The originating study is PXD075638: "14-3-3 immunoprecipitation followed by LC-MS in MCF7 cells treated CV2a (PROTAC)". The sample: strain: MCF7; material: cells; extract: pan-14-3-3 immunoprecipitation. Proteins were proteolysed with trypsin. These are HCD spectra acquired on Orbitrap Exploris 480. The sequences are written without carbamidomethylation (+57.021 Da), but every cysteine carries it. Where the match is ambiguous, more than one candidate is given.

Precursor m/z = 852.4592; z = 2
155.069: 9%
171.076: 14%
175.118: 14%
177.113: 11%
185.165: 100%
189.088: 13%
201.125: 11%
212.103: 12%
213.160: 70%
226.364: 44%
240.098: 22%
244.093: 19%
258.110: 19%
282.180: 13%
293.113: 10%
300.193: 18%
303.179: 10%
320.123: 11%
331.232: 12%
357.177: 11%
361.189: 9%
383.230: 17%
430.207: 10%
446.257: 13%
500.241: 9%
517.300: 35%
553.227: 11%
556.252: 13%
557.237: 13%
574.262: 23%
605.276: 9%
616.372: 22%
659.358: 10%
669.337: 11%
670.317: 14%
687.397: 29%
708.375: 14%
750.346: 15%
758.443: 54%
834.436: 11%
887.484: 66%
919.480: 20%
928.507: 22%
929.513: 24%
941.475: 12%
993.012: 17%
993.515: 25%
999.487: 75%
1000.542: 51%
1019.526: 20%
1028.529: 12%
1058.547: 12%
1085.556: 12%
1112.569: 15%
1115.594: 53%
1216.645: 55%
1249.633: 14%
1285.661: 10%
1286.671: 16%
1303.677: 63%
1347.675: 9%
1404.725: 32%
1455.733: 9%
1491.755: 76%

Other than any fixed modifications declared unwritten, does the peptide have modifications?
No, none to report.

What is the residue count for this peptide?
Number of residues: 17.

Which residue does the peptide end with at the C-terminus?
It is lysine (K).

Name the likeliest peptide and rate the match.
VLSTSTDLEAAVADALK
Confidence in the match: confident

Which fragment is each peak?
171.076	internal ST-H2O
185.165	a2
189.088	internal ST
201.125	internal LS
213.160	b2
258.110	internal ADA
282.180	b3-H2O
300.193	b3
331.232	y3
357.177	internal AVAD
383.230	b4-H2O
446.257	y4
517.300	y5
616.372	y6
687.397	y7
758.443	y8
887.484	y9
1115.594	y11
1216.645	y12
1285.661	y13-H2O
1303.677	y13
1404.725	y14
1491.755	y15

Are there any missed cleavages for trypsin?
It has none.